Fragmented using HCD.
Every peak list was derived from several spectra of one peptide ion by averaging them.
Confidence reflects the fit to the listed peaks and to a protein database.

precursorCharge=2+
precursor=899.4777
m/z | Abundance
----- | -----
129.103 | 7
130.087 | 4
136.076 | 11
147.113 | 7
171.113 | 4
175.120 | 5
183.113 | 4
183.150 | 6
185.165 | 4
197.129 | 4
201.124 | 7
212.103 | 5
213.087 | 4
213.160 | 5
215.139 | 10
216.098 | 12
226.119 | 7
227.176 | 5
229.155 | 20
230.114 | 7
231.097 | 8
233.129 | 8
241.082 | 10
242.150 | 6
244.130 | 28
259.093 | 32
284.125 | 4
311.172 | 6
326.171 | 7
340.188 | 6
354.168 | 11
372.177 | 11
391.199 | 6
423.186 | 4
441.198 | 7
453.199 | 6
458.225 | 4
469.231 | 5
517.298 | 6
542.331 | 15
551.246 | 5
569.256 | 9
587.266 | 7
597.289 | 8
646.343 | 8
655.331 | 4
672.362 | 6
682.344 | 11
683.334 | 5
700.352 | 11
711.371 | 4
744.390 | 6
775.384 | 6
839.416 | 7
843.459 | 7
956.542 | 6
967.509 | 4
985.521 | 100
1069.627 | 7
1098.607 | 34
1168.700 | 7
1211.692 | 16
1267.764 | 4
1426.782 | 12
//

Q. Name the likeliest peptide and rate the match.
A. EEISQLLPLEEQLEK (0.99)

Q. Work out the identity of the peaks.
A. y1 +K = 147.113; y4 +QLE = 517.298; y5 +E = 646.343; y6 +E = 775.384; y8 +PL = 985.521; y9 +L = 1098.607; y10 +L = 1211.692; y12 +SQ = 1426.782; b2 +EE = 259.093; b3 +I = 372.177; b5 +SQ = 587.266; b6 +L = 700.352; y1-H2O = 129.103; y1-NH3 = 130.087; y8-H2O = 967.509; b2-H2O = 241.082; b3-H2O = 354.168; b4-H2O = 441.198; b5-H2O = 569.256; b6-H2O = 682.344; a2 = 231.097; a6 = 672.362; int(IS-H2O) = 183.113; int(IS) = 201.124; int(SQ) = 216.098; int(LL) = 227.176; int(QL) = 242.150; int(PLE) = 340.188; int(EISQ) = 458.225; int(PLEE) = 469.231; int(PLEEQ) = 597.289